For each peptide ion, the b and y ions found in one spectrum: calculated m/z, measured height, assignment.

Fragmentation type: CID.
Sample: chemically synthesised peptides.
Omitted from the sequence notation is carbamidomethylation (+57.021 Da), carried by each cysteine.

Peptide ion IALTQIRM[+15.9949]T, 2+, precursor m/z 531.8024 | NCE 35
185.128	25 (b_2)
267.101	12 (y_2)
268.647	4 (y_4²⁺)
298.213	20 (b_3)
332.676	5 (y_5²⁺)
383.200	5 (y_6²⁺)
399.260	26 (b_4)
423.202	79 (y_3)
439.742	92 (y_7²⁺)
472.273	84 (b_8²⁺)
475.260	10 (y_8²⁺)
536.286	68 (y_4)
640.403	32 (b_6)
664.345	66 (y_5)
765.392	100 (y_6)
796.504	36 (b_7)
878.476	74 (y_7)
943.539	3 (b_8)
949.514	16 (y_8)

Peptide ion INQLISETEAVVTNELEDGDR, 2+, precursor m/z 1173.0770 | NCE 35
347.167	3 (y_3)
356.193	3 (b_3)
462.194	6 (y_4)
469.277	5 (b_4)
574.265	1 (y_10²⁺)
582.361	8 (b_5)
591.237	8 (y_5)
669.393	2 (b_6)
704.321	8 (y_6)
798.436	5 (b_7)
833.364	11 (y_7)
882.400	2 (y_16²⁺)
899.483	5 (b_8)
938.942	1 (y_17²⁺)
947.406	27 (y_8)
995.484	2 (y_18²⁺)
1028.526	6 (b_9)
1048.454	79 (y_9)
1059.513	4 (y_19²⁺)
1099.563	15 (b_10)
1116.535	2 (y_20²⁺)
1147.523	100 (y_10)
1198.631	18 (b_11)
1246.591	32 (y_11)
1297.700	16 (b_12)
1317.628	26 (y_12)
1398.747	5 (b_13)
1446.671	11 (y_13)
1512.790	2 (b_14)
1547.718	18 (y_14)
1641.833	4 (b_15)
1676.761	5 (y_15)
1754.917	2 (b_16)
1763.793	22 (y_16)
1876.877	5 (y_17)
1883.960	2 (b_17)
1989.961	1 (y_18)
1998.987	2 (b_18)

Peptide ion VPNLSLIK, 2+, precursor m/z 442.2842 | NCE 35
197.128	2 (b_2)
392.750	100 (y_7²⁺)
460.313	3 (y_4)
573.397	2 (y_5)
687.440	14 (y_6)
737.456	2 (b_7)
784.493	12 (y_7)

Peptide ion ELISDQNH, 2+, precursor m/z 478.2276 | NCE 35
243.134	12 (b_2)
270.120	5 (y_2)
356.218	6 (b_3)
357.164	41 (y_6²⁺)
398.178	13 (y_3)
413.706	1 (y_7²⁺)
443.250	2 (b_4)
513.205	22 (y_4)
558.277	2 (b_5)
600.237	100 (y_5)
686.336	1 (b_6)
713.321	21 (y_6)

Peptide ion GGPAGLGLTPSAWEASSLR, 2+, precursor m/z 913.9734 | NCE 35
340.162	2 (b_5)
375.235	1 (y_3)
453.246	8 (b_6)
462.267	2 (y_4)
510.267	3 (b_7)
533.304	4 (y_5)
623.351	10 (b_8)
662.347	6 (y_6)
687.854	11 (y_13²⁺)
724.399	21 (b_9)
744.396	2 (y_14²⁺)
772.907	3 (y_15²⁺)
848.426	6 (y_7)
856.952	10 (y_17²⁺)
885.463	3 (y_18²⁺)
979.521	1 (b_12)
1006.495	2 (y_9)
1103.548	100 (y_10)
1165.600	3 (b_13)
1204.596	55 (y_11)
1294.643	2 (b_14)
1317.680	12 (y_12)
1365.680	2 (b_15)
1374.701	35 (y_13)
1452.712	2 (b_16)
1487.785	3 (y_14)
1544.807	3 (y_15)
1652.828	2 (b_18)